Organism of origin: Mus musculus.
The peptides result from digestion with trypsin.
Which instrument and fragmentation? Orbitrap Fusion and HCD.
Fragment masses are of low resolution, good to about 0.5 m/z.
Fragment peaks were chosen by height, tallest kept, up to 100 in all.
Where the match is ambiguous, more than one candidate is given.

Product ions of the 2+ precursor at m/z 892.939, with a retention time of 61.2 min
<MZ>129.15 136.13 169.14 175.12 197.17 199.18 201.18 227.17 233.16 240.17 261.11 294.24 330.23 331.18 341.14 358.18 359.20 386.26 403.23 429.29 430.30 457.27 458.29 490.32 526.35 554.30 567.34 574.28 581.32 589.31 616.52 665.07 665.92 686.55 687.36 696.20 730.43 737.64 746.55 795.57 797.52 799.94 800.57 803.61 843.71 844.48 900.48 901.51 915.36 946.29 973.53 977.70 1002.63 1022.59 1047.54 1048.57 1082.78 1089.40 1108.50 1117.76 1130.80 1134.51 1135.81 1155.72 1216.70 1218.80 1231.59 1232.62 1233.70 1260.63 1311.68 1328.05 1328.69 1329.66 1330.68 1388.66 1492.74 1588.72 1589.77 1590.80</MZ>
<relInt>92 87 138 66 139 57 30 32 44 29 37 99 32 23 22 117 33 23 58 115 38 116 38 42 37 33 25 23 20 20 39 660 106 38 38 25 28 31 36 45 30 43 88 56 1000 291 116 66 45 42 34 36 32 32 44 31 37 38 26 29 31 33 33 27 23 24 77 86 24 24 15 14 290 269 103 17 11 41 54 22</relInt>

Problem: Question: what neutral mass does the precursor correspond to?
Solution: Using (m/z − 1.00728) × 2, the mass is 1783.863 Da.

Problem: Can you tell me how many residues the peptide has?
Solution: Peptide length = 16 residues.

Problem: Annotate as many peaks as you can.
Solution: 136.13 [Imm-Y] | 169.14 [a2] | 175.12 [y1] | 197.17 [b2] | 294.24 [b3] | 386.26 [y3-NH3] | 403.23 [y3] | 429.29 [a4] | 457.27 [b4] | 458.29 [b4 isotope] | 526.35 [a5] | 554.30 [b5] | 616.52 [y11++] | 665.07 [y12++] | 746.55 [y13++] | 843.71 [y15++] | 900.48 [y8] | 901.51 [y8 isotope] | 1047.54 [y9] | 1048.57 [y9 isotope] | 1134.51 [y10] | 1231.59 [y11] | 1311.68 [y12-NH3] | 1328.69 [y12] | 1329.66 [y12 isotope] | 1588.72 [y14]

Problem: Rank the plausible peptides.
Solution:
1. VPPYPPSFPSPSEPMR - 0.99

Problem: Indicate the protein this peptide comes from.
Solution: Junctional cadherin 5-associated protein (Jcad, Q5DTX6), residues 256 to 271.